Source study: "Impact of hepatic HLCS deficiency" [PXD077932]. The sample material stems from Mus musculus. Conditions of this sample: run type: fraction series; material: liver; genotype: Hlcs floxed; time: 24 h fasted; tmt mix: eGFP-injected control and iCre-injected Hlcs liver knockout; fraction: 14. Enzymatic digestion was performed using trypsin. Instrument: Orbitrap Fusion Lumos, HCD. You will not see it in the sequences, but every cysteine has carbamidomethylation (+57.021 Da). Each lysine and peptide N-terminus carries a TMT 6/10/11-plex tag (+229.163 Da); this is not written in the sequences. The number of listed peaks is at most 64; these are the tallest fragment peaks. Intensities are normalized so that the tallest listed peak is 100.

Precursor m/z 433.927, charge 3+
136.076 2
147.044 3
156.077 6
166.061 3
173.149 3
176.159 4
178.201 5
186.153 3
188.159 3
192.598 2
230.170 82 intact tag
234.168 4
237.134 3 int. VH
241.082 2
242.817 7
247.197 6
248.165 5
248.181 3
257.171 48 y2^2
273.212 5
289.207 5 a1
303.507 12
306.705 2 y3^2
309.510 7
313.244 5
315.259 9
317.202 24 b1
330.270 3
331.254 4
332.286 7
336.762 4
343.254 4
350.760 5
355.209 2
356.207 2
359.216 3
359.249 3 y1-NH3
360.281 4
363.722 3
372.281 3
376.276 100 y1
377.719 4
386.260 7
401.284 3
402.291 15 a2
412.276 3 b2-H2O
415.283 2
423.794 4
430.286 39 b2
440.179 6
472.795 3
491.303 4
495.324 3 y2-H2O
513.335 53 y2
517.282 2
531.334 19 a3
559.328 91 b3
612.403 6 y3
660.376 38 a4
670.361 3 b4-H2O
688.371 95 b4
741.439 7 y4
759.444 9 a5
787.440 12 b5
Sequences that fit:
- SIEEVHK, probability 99%
Elemental formula: C52[13C]8H100N12[15N]2O17; Calculated mass: 1298.7600 Da; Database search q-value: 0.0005; Source protein: Thymidylate kinase (Dtymk, P97930); Position in protein: 183-189; Neutral mass: 1298.759 Da